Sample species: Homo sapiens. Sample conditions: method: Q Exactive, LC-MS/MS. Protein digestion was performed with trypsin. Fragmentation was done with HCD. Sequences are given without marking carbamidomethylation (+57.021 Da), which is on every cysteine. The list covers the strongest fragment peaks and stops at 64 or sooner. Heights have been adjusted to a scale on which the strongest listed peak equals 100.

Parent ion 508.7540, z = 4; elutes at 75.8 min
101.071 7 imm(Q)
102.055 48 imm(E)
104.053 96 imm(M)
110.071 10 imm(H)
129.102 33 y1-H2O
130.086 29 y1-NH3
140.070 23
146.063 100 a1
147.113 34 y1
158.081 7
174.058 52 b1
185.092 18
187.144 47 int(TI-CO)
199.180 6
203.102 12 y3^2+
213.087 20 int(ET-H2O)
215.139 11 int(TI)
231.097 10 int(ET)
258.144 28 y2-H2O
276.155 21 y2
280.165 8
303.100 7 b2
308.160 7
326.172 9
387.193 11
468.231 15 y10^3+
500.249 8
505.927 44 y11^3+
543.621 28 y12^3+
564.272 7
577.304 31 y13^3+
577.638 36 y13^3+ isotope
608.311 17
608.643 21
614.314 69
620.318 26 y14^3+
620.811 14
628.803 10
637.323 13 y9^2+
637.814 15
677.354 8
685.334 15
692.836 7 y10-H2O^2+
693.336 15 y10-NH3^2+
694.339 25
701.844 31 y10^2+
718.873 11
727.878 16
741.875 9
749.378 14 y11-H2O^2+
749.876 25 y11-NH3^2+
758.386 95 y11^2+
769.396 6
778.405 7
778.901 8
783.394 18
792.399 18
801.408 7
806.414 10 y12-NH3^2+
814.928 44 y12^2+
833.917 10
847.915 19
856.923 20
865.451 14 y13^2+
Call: (+42.01)-METILEQQRRYHEEK
ID confidence: firm, 99%
Mods: acetylation on the N-terminus
Molecular formula: C86H138N26O29S
Theoretical neutral mass: 2030.9844 Da
Cleavages seen: 9 of 14
Neutral mass: 2030.987 Da